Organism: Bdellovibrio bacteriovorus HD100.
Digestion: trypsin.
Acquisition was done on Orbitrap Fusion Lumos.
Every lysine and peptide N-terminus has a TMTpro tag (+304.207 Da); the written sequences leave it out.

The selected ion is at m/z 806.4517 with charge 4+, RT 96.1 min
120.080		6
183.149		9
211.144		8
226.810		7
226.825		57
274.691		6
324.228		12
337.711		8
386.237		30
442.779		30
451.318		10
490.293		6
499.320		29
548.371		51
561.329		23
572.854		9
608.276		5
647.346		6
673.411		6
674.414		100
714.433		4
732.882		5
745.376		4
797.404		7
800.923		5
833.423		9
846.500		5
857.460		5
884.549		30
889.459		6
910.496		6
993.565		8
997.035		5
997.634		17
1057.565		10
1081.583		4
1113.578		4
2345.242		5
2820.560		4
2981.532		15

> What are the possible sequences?
NAALPILFSTLLAEGNHVFTNM[Oxidation]PK
Estimated confidence: secure

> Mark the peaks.
b4 (674.414), y2 (548.371), b6 (884.549), b3 (561.329), b7 (997.634), internal-LPI (324.228), y1 (451.318), y6 (1057.565), internal-LP-CO (183.149), internal-LP (211.144), y6-CH4SO (993.565), y11^2 (797.404), imm(F) (120.080), b2 (490.293), y2^2 (274.691), y13^2 (889.459), y8^2 (647.346), y5 (910.496), y13-CH4SO^2 (857.460), y5-CH4SO (846.500), y10^2 (732.882), y17-CH4SO^2 (1081.583), y17^2 (1113.578)

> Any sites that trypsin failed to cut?
No site was missed.

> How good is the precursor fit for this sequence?
That is an error of +0.3 ppm, since the calculated m/z is 806.4515.